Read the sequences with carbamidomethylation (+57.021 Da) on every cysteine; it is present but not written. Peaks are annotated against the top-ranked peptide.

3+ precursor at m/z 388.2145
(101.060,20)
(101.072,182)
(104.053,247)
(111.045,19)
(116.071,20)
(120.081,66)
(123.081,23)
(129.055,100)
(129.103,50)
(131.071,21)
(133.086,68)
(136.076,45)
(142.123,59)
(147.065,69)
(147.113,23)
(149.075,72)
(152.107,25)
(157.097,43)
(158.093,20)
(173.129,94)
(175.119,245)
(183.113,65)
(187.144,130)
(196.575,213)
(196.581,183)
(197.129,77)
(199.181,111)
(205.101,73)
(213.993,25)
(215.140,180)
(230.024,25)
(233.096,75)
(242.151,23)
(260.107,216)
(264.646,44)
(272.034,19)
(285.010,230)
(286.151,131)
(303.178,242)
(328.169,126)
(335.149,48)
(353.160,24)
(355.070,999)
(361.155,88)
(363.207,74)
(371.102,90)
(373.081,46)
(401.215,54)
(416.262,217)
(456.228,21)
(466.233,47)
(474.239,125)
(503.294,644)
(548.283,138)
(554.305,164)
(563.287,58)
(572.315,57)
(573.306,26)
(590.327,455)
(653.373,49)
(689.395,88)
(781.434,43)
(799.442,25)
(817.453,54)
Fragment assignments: 175.12 is y1, 303.18 is y2, 416.26 is y3, 503.29 is y4, 590.33 is y5, 689.40 is y6, 817.45 is y7, 215.14 is b2, 474.24 is b4, 573.31 is b5, 158.09 is y1-NH3, 286.15 is y2-NH3, 572.32 is y5-H2O, 799.44 is y7-H2O, 466.23 is y8-NH3^2+, 197.13 is b2-H2O, 328.17 is b3-H2O, 456.23 is b4-H2O, 187.14 is a2, 205.10 is TM-CO internal, 233.10 is TM internal, 242.15 is LQ internal, 260.11 is MQ internal, 361.16 is TMQ internal, 101.07 is imm(Q), 104.05 is imm(M)
Peptide call: LTMQVSSLQR [secure, 99%]
Modifications: none | Elemental formula: C48H87N15O16S | Mass error: +3.5 ppm | Bond coverage: 8 of 9 | From protein: Protein DEK (DEK, P35659) | Precursor neutral mass: 1161.622 Da

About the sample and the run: Biological source: Homo sapiens. Sample conditions: strain: HEK293; material: cells; fraction: 10. The proteins were cleaved with trypsin. The peptide ions were fragmented by HCD.